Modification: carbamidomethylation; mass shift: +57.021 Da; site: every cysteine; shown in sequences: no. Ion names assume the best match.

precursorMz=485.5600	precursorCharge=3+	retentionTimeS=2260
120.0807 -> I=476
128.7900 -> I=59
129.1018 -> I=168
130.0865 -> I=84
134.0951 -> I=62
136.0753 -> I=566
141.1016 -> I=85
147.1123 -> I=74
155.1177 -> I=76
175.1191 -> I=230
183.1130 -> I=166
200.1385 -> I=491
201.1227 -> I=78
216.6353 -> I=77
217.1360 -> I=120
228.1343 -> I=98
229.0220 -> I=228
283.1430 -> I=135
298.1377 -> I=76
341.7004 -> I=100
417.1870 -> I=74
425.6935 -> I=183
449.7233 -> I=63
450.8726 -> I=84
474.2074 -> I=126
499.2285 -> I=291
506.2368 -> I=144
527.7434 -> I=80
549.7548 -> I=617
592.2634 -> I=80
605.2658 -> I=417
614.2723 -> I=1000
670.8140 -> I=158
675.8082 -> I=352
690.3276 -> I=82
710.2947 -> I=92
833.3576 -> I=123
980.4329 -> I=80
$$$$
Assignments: 175.1191 [y1], 216.6353 [y3²⁺], 425.6935 [y6²⁺], 499.2285 [y7²⁺], 549.7548 [y8²⁺], 614.2723 [y9²⁺], 670.8140 [y10²⁺], 228.1343 [b2], 833.3576 [y6-NH3], 417.1870 [y6-NH3²⁺], 980.4329 [y7-NH3], 605.2658 [y9-H2O²⁺], 200.1385 [a2], 120.0807 [Imm-F]
Likeliest peptide: NLETFCEETRR (99%)
Mods: only the fixed ones
Elemental formula: C59H95N19O22S
Monoisotopic mass: 1453.6620 Da
Explained intensity: 58%
Cleavages seen: 7 of 10
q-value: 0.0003
Protein: Leucine--tRNA ligase, cytoplasmic (LARS1, Q9P2J5)
Protein positions: 549-559
Species: Homo sapiens
Precursor neutral mass: 1453.658 Da

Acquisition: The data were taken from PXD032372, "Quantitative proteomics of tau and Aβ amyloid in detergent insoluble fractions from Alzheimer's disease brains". This one is from Homo sapiens. Recorded for this sample: material: frontal cortex; clinical group: Alzheimer's disease. Cleavage enzyme: trypsin. Run on Orbitrap Eclipse, fragmented with HCD.